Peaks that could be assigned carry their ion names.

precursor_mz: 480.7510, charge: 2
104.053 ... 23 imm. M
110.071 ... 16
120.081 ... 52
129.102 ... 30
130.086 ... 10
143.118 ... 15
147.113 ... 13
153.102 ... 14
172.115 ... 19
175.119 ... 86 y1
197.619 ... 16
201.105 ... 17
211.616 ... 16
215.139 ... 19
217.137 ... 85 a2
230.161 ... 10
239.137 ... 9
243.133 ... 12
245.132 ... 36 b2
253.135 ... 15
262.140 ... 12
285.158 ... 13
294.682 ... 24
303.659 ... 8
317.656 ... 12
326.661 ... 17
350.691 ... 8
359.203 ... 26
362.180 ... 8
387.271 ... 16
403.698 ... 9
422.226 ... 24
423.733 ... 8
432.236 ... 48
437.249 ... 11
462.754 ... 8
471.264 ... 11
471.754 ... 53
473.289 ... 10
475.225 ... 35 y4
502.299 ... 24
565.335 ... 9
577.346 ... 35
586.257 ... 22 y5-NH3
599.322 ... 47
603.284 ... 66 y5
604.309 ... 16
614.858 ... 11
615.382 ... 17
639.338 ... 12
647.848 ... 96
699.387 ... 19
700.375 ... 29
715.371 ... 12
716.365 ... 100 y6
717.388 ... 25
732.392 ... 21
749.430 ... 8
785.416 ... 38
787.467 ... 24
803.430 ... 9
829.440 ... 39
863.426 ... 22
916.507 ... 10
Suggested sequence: MLIQNADR (confidence 99%)
Calculated mass: 959.4859 Da | Error: +1.7 ppm | Intensity explained: 29% | Bonds covered: 4 of 7 | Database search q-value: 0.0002 | Protein match: Exopolysaccharide biosynthesis polyprenyl glycosylphosphotransferase (Amuc_0968, B2UQR5) | Taxon: Akkermansia muciniphila | Neutral mass: 959.487 Da
Further peaks fit a co-eluting peptide: RAGHTEATIDLVR, charge 3, m/z 480.26; its peaks: y3 387.271 | b4 422.226 | y4 502.299 | y5 615.382 | y7 787.467 | y8 916.507

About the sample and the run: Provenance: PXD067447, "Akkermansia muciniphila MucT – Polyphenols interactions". The sample was taken from Akkermansia muciniphila ATCC BAA-835. Sample conditions: strain: MucT (ATCC BAA-835); material: cells; medium: basal medium; treatment: vehicle control; time: 21 h. Cleavage enzyme: trypsin. Spectra were recorded on Orbitrap Exploris 480 using HCD fragmentation.